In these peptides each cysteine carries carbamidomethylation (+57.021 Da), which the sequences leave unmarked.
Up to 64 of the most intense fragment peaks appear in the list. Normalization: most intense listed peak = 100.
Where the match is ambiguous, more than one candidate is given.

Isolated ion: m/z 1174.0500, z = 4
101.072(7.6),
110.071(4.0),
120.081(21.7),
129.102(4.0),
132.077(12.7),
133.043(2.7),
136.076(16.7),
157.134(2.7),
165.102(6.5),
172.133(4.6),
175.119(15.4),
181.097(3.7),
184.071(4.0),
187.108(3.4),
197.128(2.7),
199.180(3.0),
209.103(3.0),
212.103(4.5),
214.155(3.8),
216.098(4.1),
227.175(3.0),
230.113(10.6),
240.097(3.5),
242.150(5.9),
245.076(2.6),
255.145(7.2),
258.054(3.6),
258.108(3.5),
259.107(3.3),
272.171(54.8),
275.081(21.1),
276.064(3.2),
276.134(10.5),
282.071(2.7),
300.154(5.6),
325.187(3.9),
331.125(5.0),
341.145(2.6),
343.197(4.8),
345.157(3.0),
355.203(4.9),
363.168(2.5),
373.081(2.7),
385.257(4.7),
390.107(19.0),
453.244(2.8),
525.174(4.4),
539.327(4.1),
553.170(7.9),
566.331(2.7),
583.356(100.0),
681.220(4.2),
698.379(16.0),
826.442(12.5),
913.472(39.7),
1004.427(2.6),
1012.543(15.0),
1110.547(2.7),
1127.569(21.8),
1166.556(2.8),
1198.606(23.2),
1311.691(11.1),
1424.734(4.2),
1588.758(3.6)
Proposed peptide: NCDYQQEADNSCIYVNKITHEVDELTQIIADVSQDPTLPR selected as M+1 30% / NCDYQQEADN(deam)SCIYVNKITHEVDELTQIIADVSQDPTLPR 20% / NCDYQQEADNSCIYVN(deam)KITHEVDELTQIIADVSQDPTLPR 20% / NCDYQQ(deam)EADNSCIYVNKITHEVDELTQIIADVSQDPTLPR 10%
What each peak is (top candidate):
101.072(7.6) (imm(Q)),
110.071(4.0) (imm(H)),
120.081(21.7) (none),
129.102(4.0) (none),
132.077(12.7) (none),
133.043(2.7) (imm(C(cam))),
136.076(16.7) (imm(Y)),
157.134(2.7) (none),
165.102(6.5) (none),
172.133(4.6) (none),
175.119(15.4) (y1),
181.097(3.7) (none),
184.071(4.0) (none),
187.108(3.4) (internal VS),
197.128(2.7) (none),
199.180(3.0) (internal II-CO),
209.103(3.0) (none),
212.103(4.5) (internal TQ-H2O),
214.155(3.8) (internal QI-CO),
216.098(4.1) (internal SQ),
227.175(3.0) (internal II),
230.113(10.6) (internal TQ),
240.097(3.5) (internal QE-H2O),
242.150(5.9) (internal QI),
245.076(2.6) (internal DE),
255.145(7.2) (y2-NH3),
258.054(3.6) (b2-NH3),
258.108(3.5) (internal QE),
259.107(3.3) (none),
272.171(54.8) (y2),
275.081(21.1) (b2),
276.064(3.2) (internal CD),
276.134(10.5) (none),
282.071(2.7) (none),
300.154(5.6) (internal IAD),
325.187(3.9) (internal LTQ-H2O),
331.125(5.0) (internal SQD),
341.145(2.6) (internal QDP),
343.197(4.8) (internal LTQ),
345.157(3.0) (none),
355.203(4.9) (none),
363.168(2.5) (none),
373.081(2.7) (b3-NH3),
385.257(4.7) (y3),
390.107(19.0) (b3),
453.244(2.8) (none),
525.174(4.4) (a4),
539.327(4.1) (none),
553.170(7.9) (b4),
566.331(2.7) (y5-NH3),
583.356(100.0) (y5),
681.220(4.2) (none),
698.379(16.0) (y6),
826.442(12.5) (y7),
913.472(39.7) (y8),
1004.427(2.6) (none),
1012.543(15.0) (y9),
1110.547(2.7) (y10-NH3),
1127.569(21.8) (y10),
1166.556(2.8) (none),
1198.606(23.2) (y11),
1311.691(11.1) (y12),
1424.734(4.2) (none),
1588.758(3.6) (none)

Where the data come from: The biological material was derived from Homo sapiens. The sample: material: peripheral blood mononuclear cells; treatment: inflammatory stimulation plus dexamethasone; extract: nuclear proteins; method: Q Exactive LC-MS/MS. Digestion enzyme: trypsin. Acquired with HCD fragmentation.